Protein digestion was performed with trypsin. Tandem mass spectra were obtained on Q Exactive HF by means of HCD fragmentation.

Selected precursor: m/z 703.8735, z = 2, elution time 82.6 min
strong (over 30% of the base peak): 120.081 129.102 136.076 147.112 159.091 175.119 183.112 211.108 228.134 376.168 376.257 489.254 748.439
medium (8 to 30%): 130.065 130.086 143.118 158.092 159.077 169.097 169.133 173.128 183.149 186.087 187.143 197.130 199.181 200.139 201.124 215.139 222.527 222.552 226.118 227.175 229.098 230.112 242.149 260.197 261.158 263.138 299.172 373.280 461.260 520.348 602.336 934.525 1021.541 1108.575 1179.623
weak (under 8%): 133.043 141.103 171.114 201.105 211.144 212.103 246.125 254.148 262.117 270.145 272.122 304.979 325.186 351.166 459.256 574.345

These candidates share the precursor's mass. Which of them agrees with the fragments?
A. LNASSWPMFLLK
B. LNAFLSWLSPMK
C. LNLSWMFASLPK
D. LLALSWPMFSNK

A (LNASSWPMFLLK).

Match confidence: 99%
Assigned peaks:
147.112 y1
260.197 y2
373.280 y3
520.348 y4
748.439 y6
934.525 y7
1021.541 y8
1108.575 y9
1179.623 y10
228.134 b2
299.172 b3
129.102 y1-18
130.086 y1-17
459.256 y7-17^2
211.108 b2-17
200.139 a2
158.092 NA-28 internal
159.077 AS internal
186.087 NA internal
199.181 LL-28 internal
201.105 PM-28 internal
227.175 LL internal
229.098 PM internal
261.158 FL internal
376.168 PMF internal
489.254 PMFL internal
602.336 PMFLL internal
120.081 immonium F
159.091 immonium W